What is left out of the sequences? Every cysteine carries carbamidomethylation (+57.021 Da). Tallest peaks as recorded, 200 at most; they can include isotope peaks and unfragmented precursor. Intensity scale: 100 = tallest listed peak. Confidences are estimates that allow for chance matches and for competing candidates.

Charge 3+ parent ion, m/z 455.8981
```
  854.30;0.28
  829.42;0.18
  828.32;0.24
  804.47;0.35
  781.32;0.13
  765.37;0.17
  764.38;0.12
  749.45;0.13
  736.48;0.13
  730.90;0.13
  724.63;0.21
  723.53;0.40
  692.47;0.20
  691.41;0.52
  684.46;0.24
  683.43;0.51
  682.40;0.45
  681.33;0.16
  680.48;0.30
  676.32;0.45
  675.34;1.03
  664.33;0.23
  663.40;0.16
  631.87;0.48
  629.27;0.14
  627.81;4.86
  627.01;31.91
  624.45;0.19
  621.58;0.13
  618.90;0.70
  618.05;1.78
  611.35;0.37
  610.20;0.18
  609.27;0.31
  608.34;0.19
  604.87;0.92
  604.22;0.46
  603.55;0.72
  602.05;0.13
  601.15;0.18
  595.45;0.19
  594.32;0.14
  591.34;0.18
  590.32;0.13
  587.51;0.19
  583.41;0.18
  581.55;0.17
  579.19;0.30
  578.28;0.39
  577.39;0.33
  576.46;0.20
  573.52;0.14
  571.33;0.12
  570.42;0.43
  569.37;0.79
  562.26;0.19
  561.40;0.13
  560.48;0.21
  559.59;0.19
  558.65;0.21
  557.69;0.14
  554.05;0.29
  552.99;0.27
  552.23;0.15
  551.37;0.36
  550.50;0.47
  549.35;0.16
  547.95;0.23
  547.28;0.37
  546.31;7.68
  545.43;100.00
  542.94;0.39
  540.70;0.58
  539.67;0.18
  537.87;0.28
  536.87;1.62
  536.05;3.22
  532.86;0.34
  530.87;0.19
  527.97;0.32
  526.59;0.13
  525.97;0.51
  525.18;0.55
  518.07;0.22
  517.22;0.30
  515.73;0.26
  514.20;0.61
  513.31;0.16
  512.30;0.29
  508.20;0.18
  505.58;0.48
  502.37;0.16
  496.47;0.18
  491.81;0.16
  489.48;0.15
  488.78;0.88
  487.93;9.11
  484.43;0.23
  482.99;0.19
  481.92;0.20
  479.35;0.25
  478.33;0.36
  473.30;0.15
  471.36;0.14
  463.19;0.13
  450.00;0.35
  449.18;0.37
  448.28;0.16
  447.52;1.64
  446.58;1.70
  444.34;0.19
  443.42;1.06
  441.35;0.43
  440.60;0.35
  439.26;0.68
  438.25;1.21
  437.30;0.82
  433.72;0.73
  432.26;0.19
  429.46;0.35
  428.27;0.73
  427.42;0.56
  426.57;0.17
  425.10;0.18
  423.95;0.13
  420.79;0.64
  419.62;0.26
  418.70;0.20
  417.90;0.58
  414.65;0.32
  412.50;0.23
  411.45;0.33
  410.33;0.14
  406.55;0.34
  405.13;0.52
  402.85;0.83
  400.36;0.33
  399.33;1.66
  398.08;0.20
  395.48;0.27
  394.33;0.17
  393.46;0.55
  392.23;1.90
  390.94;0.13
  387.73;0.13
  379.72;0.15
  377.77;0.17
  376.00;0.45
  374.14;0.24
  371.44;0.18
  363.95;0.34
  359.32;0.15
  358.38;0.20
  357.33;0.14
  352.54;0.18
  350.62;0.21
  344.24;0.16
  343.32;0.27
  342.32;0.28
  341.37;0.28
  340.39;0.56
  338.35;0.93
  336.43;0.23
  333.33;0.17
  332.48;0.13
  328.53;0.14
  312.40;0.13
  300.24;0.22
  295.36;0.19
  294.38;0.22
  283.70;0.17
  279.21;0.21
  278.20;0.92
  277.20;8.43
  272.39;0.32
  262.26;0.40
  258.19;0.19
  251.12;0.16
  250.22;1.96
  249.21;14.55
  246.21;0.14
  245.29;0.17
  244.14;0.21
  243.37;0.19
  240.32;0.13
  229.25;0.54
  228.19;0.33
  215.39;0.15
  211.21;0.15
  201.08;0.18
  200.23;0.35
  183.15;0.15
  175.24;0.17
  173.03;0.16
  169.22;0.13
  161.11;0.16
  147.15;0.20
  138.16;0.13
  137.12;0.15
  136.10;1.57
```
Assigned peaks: 487.93 y(8)^2, 545.43 y(9)^2, 627.01 y(10)^2, 277.20 b(2), 249.21 a(2)
Proposed peptides: {"IYDGLEYLHSR": "99%"}
Formula: C62H92N16O19
Precursor error: +0.0 ppm
Bond coverage: 3 of 10
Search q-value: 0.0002
Stretches of unproven order: G4-R11

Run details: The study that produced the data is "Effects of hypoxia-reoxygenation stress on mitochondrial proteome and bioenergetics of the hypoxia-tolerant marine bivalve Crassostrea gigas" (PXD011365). The origin of the sample is Magallana gigas. Proteolysis was carried out with trypsin. The fragment scans are low resolution (about ±0.5 m/z).